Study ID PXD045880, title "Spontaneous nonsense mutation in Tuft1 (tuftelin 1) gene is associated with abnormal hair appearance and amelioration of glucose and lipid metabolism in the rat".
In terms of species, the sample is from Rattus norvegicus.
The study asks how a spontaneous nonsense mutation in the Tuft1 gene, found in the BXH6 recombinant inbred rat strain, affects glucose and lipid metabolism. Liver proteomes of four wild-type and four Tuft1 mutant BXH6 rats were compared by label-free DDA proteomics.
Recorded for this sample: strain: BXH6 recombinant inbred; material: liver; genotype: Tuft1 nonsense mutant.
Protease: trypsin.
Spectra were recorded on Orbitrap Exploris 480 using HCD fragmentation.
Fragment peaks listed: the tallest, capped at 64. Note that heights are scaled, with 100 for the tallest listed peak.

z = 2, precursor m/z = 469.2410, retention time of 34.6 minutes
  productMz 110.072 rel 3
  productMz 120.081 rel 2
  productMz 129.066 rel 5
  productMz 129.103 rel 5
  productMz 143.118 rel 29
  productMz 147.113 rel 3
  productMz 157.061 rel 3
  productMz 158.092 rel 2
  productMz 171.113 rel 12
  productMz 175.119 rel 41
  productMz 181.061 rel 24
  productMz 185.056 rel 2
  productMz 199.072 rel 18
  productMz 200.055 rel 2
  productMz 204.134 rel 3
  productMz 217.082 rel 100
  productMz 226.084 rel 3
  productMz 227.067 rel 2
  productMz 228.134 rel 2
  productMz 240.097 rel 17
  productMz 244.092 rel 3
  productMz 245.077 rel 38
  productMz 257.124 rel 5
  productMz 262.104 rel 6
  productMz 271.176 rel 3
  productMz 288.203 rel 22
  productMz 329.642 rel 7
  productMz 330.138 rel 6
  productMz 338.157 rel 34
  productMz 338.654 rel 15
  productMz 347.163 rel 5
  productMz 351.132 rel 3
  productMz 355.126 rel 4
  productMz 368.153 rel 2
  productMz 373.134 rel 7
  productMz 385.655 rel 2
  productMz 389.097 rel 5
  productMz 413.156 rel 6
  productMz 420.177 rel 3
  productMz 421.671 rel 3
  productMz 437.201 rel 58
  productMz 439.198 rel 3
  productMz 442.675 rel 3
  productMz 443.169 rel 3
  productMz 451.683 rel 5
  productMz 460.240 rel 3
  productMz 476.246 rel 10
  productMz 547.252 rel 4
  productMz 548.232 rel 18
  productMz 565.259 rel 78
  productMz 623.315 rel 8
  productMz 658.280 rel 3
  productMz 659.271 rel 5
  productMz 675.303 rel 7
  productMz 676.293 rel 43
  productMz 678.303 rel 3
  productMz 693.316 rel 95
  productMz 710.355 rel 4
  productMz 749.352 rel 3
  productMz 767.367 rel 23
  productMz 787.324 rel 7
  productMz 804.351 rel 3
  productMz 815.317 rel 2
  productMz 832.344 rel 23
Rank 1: GLGSFGGGTGK [confident]
Mods: none
Precursor error: +1.0 ppm
Matched intensity: 23%
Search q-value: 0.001
Species: Rattus norvegicus
Measured neutral mass: 936.467 Da
Matched peaks: 693.316 y8-NH3 | 143.118 a2 | 767.367 y9 | 171.113 b2 | 476.246 y6 | 623.315 y7 | 129.103 y1-H2O | 347.163 y8-NH3++ | 749.352 y9-H2O | 147.113 y1 | 204.134 y2 | 460.240 p-H2O++ | 120.081 imm(F) | 228.134 b3